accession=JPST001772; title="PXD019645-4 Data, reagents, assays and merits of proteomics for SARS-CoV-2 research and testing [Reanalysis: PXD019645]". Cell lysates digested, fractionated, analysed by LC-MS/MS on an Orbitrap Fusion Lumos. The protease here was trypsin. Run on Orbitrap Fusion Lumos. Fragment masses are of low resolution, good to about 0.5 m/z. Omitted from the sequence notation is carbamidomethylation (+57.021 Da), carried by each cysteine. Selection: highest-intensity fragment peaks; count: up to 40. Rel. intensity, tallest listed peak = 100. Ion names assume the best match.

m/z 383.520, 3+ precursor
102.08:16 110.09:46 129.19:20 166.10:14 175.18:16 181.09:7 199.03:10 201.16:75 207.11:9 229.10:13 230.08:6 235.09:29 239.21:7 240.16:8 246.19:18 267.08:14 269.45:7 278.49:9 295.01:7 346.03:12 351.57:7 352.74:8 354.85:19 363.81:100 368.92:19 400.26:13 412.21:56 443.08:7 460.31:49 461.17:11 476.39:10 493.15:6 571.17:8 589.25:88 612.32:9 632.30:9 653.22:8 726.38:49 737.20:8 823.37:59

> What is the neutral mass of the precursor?
The neutral mass is 1147.538 Da, from (m/z − 1.00728) × 3.

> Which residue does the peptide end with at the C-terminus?
Arginine, R.

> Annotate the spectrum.
175.18 = y1 +R, 346.03 = y3 +GN, 460.31 = y4 +N, 589.25 = y5 +E, 295.01 = y5²⁺, 726.38 = y6 +H, 363.81 = y6²⁺, 823.37 = y7 +P, 412.21 = y7²⁺, 229.10 = b2 +VE, 443.08 = y4-NH3, 571.17 = y5-H2O, 354.85 = y6-H2O²⁺, 201.16 = a2, 110.09 = imm. H, 461.17 = y4 iso1

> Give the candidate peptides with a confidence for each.
VEPPHENGNR (99%)

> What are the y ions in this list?
y1, y3, y4, y5, y6 and y7.

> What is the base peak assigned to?
The signal at m/z 363.81 corresponds to y6²⁺, namely the last 6 residues (HENGNR), charge 2+.

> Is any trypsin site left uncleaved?
Count: 0.